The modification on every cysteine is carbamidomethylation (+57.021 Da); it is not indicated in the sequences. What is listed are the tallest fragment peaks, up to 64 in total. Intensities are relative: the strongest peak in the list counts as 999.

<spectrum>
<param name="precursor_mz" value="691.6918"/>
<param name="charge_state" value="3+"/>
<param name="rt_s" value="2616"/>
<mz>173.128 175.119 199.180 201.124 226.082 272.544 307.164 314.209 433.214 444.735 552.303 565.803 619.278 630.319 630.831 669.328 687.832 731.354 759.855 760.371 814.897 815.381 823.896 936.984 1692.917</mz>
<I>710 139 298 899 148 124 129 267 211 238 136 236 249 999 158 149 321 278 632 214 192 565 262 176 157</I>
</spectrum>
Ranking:
  SLLLQGSN[Deamidated]EIELRGEGNSR [0.99]
Backbone bonds with an ion: 12 of 18; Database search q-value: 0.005; From protein: Collagen alpha-1(I) chain (Col1a1, P02454); Position in protein: 1376-1394; Precursor neutral mass: 2072.054 Da; Residues whose order the peaks leave open: S1-L2, I10-E11, L12-R13, G14-E15, G16-S18
Peak annotations: {"630.319": "y11 2+", "201.124": "b2", "173.128": "a2", "759.855": "y14 2+", "815.381": "y15-NH3 2+", "687.832": "y12 2+", "731.354": "y13 2+", "314.209": "b3", "823.896": "y15 2+", "619.278": "y6", "444.735": "y8 2+", "565.803": "y10 2+", "433.214": "y4", "814.897": "y15-H2O 2+", "936.984": "y17 2+", "175.119": "y1"}

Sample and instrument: Sample source (organism): Rattus rattus. Sample conditions: material: limb bone; extract: acid-insoluble guanidine hydrochloride extract. Peptides were generated by digestion with trypsin. Measured on Q Exactive HF.